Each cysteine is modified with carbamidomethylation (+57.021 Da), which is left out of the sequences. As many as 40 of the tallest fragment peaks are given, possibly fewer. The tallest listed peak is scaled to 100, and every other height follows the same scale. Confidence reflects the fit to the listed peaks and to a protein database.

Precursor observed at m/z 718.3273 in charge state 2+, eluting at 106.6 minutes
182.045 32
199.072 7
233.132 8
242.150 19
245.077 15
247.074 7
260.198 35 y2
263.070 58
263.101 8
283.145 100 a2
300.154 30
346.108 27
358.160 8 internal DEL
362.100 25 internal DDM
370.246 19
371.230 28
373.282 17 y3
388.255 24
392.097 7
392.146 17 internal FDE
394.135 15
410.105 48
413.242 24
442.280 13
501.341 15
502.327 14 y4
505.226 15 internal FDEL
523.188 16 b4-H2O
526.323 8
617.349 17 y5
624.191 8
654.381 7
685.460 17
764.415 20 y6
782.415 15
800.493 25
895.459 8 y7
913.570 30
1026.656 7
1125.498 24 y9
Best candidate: FYDDMFDELLK
Confidence: secure
Chemical formula: C67H94N12O21S
Theoretical neutral mass: 1434.6377 Da
Error: +1.6 ppm
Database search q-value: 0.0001
Measured neutral mass: 1434.640 Da
Stretches of unproven order: F1-Y2, L10-K11
Apparently also in the isolation window: DM[Oxidation]M[Oxidation]LLDALIQLK [z=2] - 263.070: b2 | 388.255: y3 | 410.105: b3 | 501.341: y4 | 685.460: y6 | 913.570: y8 | 1026.656: y9

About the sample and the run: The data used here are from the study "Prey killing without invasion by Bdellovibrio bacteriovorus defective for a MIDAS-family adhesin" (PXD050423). Sample details: organism: Escherichia coli prey with Bdellovibrio bacteriovorus predator; strain: B. bacteriovorus HD100 Δbd0875 on E. coli S17-1; material: empty bdelloplasts enriched by Percoll gradient; genotype: predator deletion of bd0875 (MIDAS adhesin). Proteins were subjected to digestion with trypsin. MS2 spectra: HCD, acquired on Q Exactive.